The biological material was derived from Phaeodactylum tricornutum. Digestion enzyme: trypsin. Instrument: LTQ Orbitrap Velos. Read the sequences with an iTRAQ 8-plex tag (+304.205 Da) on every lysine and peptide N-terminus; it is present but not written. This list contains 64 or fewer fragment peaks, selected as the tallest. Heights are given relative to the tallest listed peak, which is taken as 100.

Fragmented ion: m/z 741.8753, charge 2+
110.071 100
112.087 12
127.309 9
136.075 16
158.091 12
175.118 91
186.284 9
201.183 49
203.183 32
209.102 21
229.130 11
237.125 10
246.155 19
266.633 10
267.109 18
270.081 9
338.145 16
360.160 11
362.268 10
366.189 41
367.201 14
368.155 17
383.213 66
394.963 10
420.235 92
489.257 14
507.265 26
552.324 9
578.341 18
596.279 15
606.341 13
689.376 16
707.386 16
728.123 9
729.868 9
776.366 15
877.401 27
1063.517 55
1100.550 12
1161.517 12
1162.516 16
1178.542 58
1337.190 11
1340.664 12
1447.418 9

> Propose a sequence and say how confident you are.
DSVTYTEHAR
Match confidence: 99%

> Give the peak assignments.
imm. H (110.07), imm. R-NH3 (112.09), imm. Y (136.08), y1-NH3 (158.09), y1 (175.12), int HA (209.10), y2-NH3 (229.13), y2 (246.16), int EH (267.11), int EHA (338.15), y3-NH3 (366.19), int TEH (368.16), y3 (383.21), b1 (420.24), b2-H2O (489.26), b2 (507.27), a3 (578.34), y5-NH3 (596.28), b3 (606.34), b4-H2O (689.38), b4 (707.39), y6 (776.37), y7 (877.40), y9 (1063.52), b7 (1100.55)

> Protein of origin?
Histone H4 (PTTT1_LOCUS54000, A0A8J9T7T8), residues 25 to 34.

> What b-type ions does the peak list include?
b1, b2, b3, b4 and b7.

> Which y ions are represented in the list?
y1, y2, y3, y6, y7 and y9.